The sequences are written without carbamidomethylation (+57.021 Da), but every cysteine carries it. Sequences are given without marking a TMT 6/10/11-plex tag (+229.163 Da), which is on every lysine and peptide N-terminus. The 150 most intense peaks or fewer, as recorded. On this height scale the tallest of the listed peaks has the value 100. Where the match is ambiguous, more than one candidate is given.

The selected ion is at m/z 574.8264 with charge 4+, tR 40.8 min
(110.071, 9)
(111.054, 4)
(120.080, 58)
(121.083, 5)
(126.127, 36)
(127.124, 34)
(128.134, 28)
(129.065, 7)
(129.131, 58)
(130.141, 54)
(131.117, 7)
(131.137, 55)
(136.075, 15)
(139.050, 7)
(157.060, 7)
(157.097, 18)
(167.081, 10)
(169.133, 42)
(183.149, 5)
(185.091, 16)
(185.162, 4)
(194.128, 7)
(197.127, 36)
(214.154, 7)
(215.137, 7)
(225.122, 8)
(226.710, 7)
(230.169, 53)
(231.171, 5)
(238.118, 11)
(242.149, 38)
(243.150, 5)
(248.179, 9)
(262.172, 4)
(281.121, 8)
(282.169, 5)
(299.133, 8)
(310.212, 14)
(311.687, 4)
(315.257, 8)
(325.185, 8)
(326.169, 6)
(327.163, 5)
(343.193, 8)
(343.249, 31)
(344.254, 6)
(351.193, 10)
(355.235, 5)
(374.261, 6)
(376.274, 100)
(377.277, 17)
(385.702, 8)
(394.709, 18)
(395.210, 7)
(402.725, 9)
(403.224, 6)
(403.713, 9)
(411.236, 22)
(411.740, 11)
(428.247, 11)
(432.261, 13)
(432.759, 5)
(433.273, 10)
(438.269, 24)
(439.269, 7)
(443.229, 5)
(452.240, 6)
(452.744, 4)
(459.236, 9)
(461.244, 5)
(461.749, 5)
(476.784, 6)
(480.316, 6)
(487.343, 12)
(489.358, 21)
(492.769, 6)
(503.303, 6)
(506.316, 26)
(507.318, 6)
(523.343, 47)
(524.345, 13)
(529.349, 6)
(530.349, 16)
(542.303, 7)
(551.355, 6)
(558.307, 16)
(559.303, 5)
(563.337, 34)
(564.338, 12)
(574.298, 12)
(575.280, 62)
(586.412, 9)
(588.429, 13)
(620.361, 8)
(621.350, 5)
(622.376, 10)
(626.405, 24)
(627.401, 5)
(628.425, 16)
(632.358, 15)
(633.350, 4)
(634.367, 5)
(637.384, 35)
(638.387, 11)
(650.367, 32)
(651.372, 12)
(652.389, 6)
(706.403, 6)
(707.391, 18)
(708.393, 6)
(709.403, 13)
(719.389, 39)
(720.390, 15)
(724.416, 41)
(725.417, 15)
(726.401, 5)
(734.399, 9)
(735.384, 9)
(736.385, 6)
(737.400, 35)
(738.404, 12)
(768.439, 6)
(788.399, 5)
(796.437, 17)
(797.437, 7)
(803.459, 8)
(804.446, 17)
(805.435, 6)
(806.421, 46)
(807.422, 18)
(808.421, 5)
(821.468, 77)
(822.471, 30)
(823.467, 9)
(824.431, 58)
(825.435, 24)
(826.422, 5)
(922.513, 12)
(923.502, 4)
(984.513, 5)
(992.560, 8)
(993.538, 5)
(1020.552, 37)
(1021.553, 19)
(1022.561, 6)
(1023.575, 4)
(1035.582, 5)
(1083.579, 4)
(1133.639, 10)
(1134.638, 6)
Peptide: LYGSSSPVLQLTPSNFK (50%); LYGSSSPVIQLTPSNFK (50%)
These differ only by I and L, which have the same mass.
Observed mass: 2295.276 Da
Peak assignments (best match): 376.274: y1 +K, 523.343: y2 +F, 262.172: y2++, 637.384: y3 +N, 724.416: y4 +S, 821.468: y5 +P, 411.236: y5++, 922.513: y6 +T, 343.249: b1 +L, 506.316: b2 +Y, 563.337: b3 +G, 650.367: b4 +S, 737.400: b5 +S, 824.431: b6 +S, 1020.552: b8 +PV, 1133.639: b9 +L, 620.361: y3-NH3, 706.403: y4-H2O, 707.391: y4-NH3, 803.459: y5-H2O, 804.446: y5-NH3, 402.725: y5-NH3++, 632.358: b4-H2O, 719.389: b5-H2O, 806.421: b6-H2O, 315.257: a1, 622.376: a4, 709.403: a5, 796.437: a6, 992.560: a8, 157.097: int SP-CO, 167.081: int SP-H2O, 169.133: int PV-CO, 185.091: int SP, 197.127: int PV, 214.154: int LQ-CO, 215.137: int LT, 242.149: int LQ, 281.121: int PSN-H2O, 299.133: int PSN, 310.212: int PVL, 325.185: int QLT-H2O, 343.193: int QLT, 355.235: int LQL, 438.269: int PVLQ, 551.355: int PVLQL, 120.080: imm. F, 136.075: imm. Y, 230.169: intact tag, 126.127: reporter ion, 127.124: reporter ion, 128.134: reporter ion, 129.131: reporter ion, 130.141: reporter ion, 131.137: reporter ion, 121.083: imm. F isotope, 231.171: intact tag isotope, 243.150: int LQ isotope, 344.254: b1 isotope, 377.277: y1 isotope, 403.224: y5-NH3++ isotope, 411.740: y5++ isotope, 439.269: int PVLQ isotope, 507.318: b2 isotope, 524.345: y2 isotope, 564.338: b3 isotope, 638.387: y3 isotope, 651.372: b4 isotope, 708.393: y4-NH3 isotope, 720.390: b5-H2O isotope, 725.417: y4 isotope, 738.404: b5 isotope, 797.437: a6 isotope, 807.422: b6-H2O isotope, 808.421: b6-H2O 2nd isotope, 822.471: y5 isotope, 823.467: y5 2nd isotope, 825.435: b6 isotope, 923.502: y6 isotope, 1021.553: b8 isotope, 1022.561: b8 2nd isotope, 1023.575: b8 3rd isotope, 1134.638: b9 isotope

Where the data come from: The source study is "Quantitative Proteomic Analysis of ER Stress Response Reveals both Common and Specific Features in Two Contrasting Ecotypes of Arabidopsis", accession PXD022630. The analysed material came from Arabidopsis thaliana. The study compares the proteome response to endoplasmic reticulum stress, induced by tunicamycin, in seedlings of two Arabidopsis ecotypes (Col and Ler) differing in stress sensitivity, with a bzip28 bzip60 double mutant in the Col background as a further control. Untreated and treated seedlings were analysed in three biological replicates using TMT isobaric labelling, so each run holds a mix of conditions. Recorded for this sample: material: whole seedlings. Peptides were generated by digestion with trypsin. The spectra come from Q Exactive, and fragmentation was by HCD.